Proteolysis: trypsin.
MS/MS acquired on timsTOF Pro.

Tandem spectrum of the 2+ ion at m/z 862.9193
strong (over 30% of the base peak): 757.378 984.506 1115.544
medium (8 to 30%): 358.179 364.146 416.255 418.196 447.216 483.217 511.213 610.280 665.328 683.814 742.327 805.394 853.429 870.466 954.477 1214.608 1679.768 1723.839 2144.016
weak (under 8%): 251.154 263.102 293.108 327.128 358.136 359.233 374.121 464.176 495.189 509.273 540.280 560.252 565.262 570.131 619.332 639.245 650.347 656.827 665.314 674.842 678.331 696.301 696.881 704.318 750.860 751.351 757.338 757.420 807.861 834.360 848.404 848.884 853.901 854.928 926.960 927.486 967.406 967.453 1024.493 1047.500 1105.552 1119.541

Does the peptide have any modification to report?
Negative.

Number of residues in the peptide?
Its length is 16 residues.

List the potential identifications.
YEAFVMGGLPEDGLAR 99%

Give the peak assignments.
293.108 is b2, 359.233 is y3, 364.146 is b3, 416.255 is y4, 447.216 is int(EAFV), 483.217 is a4, 511.213 is b4, 610.280 is b5, 757.378 is y7, 853.429 is y8-NH3, 853.901 is precursor-H2O^2, 870.466 is y8, 927.486 is y9, 984.506 is y10, 1047.500 is b10-H2O, 1115.544 is y11, 1214.608 is y12

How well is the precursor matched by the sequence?
The m/z calculates to 862.9193, so the error is +0.1 ppm.

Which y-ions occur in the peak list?
y3, y4, y7, y8, y9, y10, y11 and y12.

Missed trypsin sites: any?
None present.